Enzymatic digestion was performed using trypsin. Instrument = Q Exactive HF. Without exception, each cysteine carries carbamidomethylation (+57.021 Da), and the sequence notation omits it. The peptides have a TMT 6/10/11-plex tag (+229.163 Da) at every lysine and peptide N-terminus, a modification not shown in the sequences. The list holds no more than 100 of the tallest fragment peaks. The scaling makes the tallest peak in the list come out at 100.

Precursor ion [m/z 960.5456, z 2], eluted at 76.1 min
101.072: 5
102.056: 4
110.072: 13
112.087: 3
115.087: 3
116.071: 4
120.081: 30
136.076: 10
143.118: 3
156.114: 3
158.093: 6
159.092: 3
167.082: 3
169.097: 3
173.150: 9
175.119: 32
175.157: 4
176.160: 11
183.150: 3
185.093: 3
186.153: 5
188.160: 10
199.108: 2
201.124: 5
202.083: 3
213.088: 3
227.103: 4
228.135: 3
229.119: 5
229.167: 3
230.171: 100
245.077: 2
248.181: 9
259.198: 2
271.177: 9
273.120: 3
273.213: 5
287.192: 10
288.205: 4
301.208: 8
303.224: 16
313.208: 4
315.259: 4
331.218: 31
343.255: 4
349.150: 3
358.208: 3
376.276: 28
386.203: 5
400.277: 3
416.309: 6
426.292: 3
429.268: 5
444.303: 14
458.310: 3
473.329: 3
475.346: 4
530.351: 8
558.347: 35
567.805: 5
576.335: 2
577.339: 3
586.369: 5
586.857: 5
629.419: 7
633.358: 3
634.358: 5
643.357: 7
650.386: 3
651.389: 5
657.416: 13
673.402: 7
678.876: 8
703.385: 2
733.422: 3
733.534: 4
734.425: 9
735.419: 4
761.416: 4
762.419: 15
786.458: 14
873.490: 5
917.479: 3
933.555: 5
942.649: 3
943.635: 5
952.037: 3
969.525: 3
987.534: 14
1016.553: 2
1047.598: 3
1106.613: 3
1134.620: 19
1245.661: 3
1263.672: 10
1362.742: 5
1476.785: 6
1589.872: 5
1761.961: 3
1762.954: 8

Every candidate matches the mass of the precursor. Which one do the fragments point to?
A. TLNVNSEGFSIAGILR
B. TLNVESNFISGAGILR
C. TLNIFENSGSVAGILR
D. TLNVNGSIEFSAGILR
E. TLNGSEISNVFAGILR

B, which is TLNVESNFISGAGILR.

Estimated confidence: firm, 99%
Peak assignments: 175.12 [y1] | 288.21 [y2] | 458.31 [y4] | 586.37 [y6] | 673.40 [y7] | 933.56 [y9] | 1047.60 [y10] | 1263.67 [y12] | 1362.74 [y13] | 1476.79 [y14] | 1589.87 [y15] | 331.22 [b1] | 444.30 [b2] | 558.35 [b3] | 657.42 [b4] | 786.46 [b5] | 873.49 [b6] | 987.53 [b7] | 158.09 [y1-NH3] | 271.18 [y2-NH3] | 1245.66 [y12-H2O] | 426.29 [b2-H2O] | 969.53 [b7-H2O] | 303.22 [a1] | 416.31 [a2] | 530.35 [a3] | 629.42 [a4] | 952.04 [parent-NH3²⁺] | 201.12 [internal-IS] | 202.08 [internal-SN] | 228.14 [internal-LN] | 229.12 [internal-VE] | 273.12 [internal-SGAG] | 349.15 [internal-SNF] | 102.06 [imm E] | 112.09 [imm R-NH3] | 120.08 [imm F] | 230.17 [intact tag]